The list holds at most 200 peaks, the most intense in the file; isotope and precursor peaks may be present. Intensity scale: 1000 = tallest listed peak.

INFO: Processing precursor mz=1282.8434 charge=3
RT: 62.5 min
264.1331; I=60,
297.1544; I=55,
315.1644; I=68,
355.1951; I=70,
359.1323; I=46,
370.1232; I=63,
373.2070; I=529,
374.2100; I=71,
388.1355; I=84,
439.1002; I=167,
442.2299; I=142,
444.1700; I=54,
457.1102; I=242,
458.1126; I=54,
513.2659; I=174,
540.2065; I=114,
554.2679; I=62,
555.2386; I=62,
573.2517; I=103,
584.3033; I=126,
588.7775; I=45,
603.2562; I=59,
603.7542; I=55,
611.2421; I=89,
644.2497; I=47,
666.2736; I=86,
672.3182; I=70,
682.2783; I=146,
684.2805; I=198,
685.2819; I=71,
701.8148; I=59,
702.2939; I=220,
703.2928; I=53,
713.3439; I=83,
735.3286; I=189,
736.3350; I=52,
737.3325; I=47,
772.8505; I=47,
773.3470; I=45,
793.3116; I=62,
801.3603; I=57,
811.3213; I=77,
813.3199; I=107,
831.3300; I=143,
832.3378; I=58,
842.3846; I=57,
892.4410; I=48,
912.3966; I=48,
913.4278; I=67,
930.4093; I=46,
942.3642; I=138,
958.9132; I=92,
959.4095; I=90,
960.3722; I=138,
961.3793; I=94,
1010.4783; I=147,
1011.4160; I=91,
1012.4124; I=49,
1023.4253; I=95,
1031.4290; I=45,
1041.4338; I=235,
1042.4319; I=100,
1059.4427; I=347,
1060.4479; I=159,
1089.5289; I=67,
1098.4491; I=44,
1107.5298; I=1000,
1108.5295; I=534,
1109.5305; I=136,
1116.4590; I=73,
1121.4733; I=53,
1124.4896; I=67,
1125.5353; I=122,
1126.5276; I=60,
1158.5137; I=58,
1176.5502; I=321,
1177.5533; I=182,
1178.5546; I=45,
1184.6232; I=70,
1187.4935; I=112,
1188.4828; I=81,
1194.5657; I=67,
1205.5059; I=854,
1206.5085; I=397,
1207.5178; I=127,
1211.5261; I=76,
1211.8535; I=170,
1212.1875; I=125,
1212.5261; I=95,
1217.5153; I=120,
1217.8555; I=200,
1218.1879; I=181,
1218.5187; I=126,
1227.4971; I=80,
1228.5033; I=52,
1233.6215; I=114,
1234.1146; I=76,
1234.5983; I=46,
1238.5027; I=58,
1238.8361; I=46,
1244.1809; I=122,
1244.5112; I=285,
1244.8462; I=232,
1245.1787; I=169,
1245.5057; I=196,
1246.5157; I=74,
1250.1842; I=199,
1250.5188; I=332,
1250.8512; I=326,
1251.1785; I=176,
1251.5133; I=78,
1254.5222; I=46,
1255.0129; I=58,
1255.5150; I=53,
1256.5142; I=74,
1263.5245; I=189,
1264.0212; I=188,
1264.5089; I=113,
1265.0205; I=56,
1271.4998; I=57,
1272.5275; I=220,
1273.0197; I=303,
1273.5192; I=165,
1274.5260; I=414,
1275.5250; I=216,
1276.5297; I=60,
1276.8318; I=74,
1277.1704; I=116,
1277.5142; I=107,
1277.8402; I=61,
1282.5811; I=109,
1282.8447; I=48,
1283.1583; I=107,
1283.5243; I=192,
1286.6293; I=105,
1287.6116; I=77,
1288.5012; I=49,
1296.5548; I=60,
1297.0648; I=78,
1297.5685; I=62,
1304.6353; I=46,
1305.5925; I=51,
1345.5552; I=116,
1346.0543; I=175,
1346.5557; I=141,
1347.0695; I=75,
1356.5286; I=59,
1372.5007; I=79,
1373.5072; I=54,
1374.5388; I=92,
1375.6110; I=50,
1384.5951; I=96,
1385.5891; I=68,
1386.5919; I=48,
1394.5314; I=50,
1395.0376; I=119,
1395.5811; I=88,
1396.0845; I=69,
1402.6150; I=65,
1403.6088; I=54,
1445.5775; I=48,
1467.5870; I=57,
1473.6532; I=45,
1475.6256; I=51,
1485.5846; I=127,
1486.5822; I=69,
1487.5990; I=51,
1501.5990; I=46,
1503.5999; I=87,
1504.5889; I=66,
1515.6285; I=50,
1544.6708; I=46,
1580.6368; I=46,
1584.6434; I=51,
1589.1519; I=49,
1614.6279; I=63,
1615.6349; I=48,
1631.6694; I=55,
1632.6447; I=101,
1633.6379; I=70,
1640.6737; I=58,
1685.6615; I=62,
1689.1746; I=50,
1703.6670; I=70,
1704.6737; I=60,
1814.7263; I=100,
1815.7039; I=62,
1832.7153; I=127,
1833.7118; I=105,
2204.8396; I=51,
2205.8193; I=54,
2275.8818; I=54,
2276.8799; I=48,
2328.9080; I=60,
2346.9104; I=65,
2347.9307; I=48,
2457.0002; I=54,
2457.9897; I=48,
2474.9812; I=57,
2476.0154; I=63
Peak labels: 373.21 y3 +PEK, 540.21 y4 +S(+79.97), 611.24 y5 +A, 682.28 y6 +A, 811.32 y7 +E, 1011.42 y9 +AE, 1205.51 y11 +PP, 603.26 y11^2+, 1372.50 y12 +S(+79.97), 1394.53 y26^2+, 388.14 b3 +EEE, 573.25 b5 +GK, 702.29 b6 +E, 831.33 b7 +E, 960.37 b8 +E, 1059.44 b9 +V, 1116.46 b10 +G, 1374.54 b12 +EE, 1503.60 b13 +E, 1632.64 b14 +E, 1703.67 b15 +A, 1832.72 b16 +E, 2204.84 b20, 2275.88 b21 +A, 2346.91 b22 +A, 2474.98 b23 +K, 355.20 y3-18, 442.23 y4-98, 513.27 y5-98, 584.30 y6-98, 713.34 y7-98, 793.31 y7-18, 842.38 y8-98, 913.43 y9-98, 1010.48 y10-98, 1107.53 y11-98, 1187.49 y11-18, 554.27 y11-98^2+, 1274.53 y12-98, 1402.62 y13-98, 701.81 y13-98^2+, 1473.65 y14-98, 1544.67 y15-98, 772.85 y15-98^2+, 930.41 y18-98^2+, 958.91 y19-98^2+, 1023.43 y20-98^2+, 1345.56 y26-98^2+, 370.12 b3-18, 555.24 b5-18, 684.28 b6-18, 813.32 b7-18, 942.36 b8-18, 1041.43 b9-18, 1098.45 b10-18, 1227.50 b11-18, 1356.53 b12-18, 1485.58 b13-18, 1614.63 b14-18, 1685.66 b15-18, 1814.73 b16-18, 1815.70 b16-17, 2328.91 b22-18, 2457.00 b23-18, 1272.53 b24-98^2+, 1445.58 b27-17^2+, 1346.56 a12, 1250.18 precursor-98^3+, 1276.83 precursor-18^3+, 1282.84 precursor^3+, 297.15 int EGK-18, 315.16 int EGK, 374.21 y3 isotope, 603.75 y11^2+ isotope, 685.28 b6-18 isotope, 703.29 b6 isotope, 773.35 y15-98^2+ isotope, 832.34 b7 isotope, 959.41 y19-98^2+ isotope, 961.38 b8 isotope, 1012.41 y9 isotope, 1042.43 b9-18 isotope, 1060.45 b9 isotope, 1108.53 y11-98 isotope, 1109.53 y11-98 2nd isotope, 1206.51 y11 isotope, 1207.52 y11 2nd isotope, 1228.50 b11-18 isotope, 1250.52 precursor-98^3+ isotope, 1250.85 precursor-98^3+ 2nd isotope, 1251.18 precursor-98^3+ 3rd isotope, 1273.02 b24-98^2+ isotope, 1273.52 b24-98^2+ 2nd isotope, 1275.53 y12-98 isotope, 1276.53 y12-98 2nd isotope, 1277.17 precursor-18^3+ isotope, 1277.51 precursor-18^3+ 2nd isotope, 1277.84 precursor-18^3+ 3rd isotope, 1346.05 y26-98^2+ isotope, 1373.51 y12 isotope, 1395.04 y26^2+ isotope, 1403.61 y13-98 isotope, 1486.58 b13-18 isotope, 1615.63 b14-18 isotope, 1633.64 b14 isotope, 1704.67 b15 isotope, 1833.71 b16 isotope, 2276.88 b21 isotope, 2347.93 b22 isotope, 2457.99 b23-18 isotope
Candidate sequences: {"EEEGKEEEVGEEEEAEGGEEAAKS(+79.97)PPAEEAAS(+79.97)PEK": "confident, 99%"}
Theoretical neutral mass: 3845.5089 Da | Precursor error: -0.1 ppm | Bond coverage: 23 of 34 | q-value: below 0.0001 | Protein's organism: Macaca mulatta | Observed mass: 3845.508 Da | Order not fixed by the main ion series: G4-K5, G17-E20, A27-E28, P33-K35

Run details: Organisms in this study: Macaca mulatta and Rattus norvegicus. Conditions of this sample: material: dorsolateral prefrontal cortex; time: 25.3 years of age; age group: aged; extract: heat-stable fraction, TiO2 phosphopeptide enrichment. The digestion used trypsin. Instrument = Q Exactive.